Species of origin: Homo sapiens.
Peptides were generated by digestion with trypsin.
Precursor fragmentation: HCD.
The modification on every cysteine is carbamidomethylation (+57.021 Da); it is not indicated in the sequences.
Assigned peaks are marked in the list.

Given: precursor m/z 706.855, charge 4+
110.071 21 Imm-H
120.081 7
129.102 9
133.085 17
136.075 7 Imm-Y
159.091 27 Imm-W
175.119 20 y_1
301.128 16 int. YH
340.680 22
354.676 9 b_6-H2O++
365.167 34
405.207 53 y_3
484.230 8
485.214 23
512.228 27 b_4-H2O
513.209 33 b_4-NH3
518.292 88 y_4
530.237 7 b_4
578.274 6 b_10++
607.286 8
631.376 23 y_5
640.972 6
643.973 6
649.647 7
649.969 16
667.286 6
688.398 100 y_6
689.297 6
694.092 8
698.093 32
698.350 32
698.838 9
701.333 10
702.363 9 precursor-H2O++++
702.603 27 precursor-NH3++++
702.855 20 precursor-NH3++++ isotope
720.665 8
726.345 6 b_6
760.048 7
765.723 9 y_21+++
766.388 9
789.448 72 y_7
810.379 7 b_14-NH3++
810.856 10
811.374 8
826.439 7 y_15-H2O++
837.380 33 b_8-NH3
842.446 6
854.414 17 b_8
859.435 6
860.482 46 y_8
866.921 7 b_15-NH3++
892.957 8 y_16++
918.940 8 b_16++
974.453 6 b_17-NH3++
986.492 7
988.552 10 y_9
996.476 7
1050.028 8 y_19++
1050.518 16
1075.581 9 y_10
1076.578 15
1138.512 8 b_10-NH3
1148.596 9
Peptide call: QTYHPVGAWDSKEHLSQATGILTER, almost certain, 99%
Molecular formula: C124H190N36O40
Cleavages seen: 14 of 24
Protein match: Lysozyme g-like protein 2 (LYG2, Q86SG7)
Location: 131-155
Species: Homo sapiens
Neutral mass: 2823.391 Da
Order taken from the database: Q1-H4, P5-V6, G7-A8, S11-L15, T23-E24